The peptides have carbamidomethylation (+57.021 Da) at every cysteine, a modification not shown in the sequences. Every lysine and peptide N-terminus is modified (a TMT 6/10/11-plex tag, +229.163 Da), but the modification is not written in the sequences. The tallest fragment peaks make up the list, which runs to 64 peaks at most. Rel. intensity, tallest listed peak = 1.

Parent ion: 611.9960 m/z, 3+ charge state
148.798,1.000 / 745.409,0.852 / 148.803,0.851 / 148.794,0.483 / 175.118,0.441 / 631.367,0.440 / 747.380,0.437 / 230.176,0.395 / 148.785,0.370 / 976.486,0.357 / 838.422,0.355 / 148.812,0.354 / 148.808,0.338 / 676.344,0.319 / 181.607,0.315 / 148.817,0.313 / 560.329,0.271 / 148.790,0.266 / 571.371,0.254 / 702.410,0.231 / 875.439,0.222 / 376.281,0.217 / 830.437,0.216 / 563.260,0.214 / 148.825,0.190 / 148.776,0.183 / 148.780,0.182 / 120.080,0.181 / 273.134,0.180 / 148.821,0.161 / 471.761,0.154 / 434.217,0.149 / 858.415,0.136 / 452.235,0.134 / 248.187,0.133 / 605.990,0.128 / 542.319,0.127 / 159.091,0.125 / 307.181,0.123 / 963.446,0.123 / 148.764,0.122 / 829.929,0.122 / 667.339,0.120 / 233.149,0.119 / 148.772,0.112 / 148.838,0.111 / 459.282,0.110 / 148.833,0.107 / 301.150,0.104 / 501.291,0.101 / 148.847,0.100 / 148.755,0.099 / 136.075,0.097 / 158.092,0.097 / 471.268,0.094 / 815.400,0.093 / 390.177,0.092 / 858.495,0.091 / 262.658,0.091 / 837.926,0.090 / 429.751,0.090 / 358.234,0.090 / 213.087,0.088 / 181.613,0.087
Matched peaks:
175.12 → y1
434.22 → y3
563.26 → y4
676.34 → y5
747.38 → y6
875.44 → y7
976.49 → y8
459.28 → b3
560.33 → b4
631.37 → b5
745.41 → b6
858.50 → b7
158.09 → y1-NH3
858.42 → y7-NH3
542.32 → b4-H2O
605.99 → precursor-H2O(3+)
301.15 → internal TQA
ID: GATTANITQAIEQMR - 99%
Calculated mass: 1832.9617 Da
Precursor error: +2.4 ppm
Matched intensity: 31%
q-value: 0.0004
Species: Escherichia coli
Measured neutral mass: 1832.966 Da
Order not fixed by the main ion series: G1-T3, Q13-M14

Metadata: Sample source (organism): Escherichia coli. Recorded for this sample: strain: DH5-alpha; material: cell lysate digest; medium: LB broth. Cleavage enzyme: trypsin. Instrument = Orbitrap Fusion; fragmentation = HCD.